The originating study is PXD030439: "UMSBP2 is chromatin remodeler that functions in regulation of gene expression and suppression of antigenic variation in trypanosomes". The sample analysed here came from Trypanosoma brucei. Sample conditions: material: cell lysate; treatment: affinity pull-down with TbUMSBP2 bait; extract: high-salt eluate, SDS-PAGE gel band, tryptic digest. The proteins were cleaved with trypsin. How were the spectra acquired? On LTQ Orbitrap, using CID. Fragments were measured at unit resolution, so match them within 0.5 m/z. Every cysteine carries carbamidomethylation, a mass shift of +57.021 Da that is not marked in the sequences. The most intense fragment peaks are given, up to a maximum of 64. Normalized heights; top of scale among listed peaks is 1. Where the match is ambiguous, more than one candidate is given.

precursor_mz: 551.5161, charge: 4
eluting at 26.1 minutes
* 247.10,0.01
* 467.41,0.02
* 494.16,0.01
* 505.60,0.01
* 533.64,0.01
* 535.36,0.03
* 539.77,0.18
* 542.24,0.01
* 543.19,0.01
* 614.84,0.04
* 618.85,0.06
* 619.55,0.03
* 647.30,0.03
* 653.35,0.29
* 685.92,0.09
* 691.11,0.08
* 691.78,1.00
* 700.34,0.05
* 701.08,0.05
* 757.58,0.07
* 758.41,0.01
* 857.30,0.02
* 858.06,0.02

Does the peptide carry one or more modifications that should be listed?
No modification to report.

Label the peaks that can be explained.
y10++: 618.85
y11++: 700.34
y12++: 757.58
y15+++: 614.84
b2: 247.10
y16+++ or b16+++: 653.35

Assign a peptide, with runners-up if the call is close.
MDDKTVNYGQERYDEIVK
Match confidence: 99%

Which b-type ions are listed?
b2.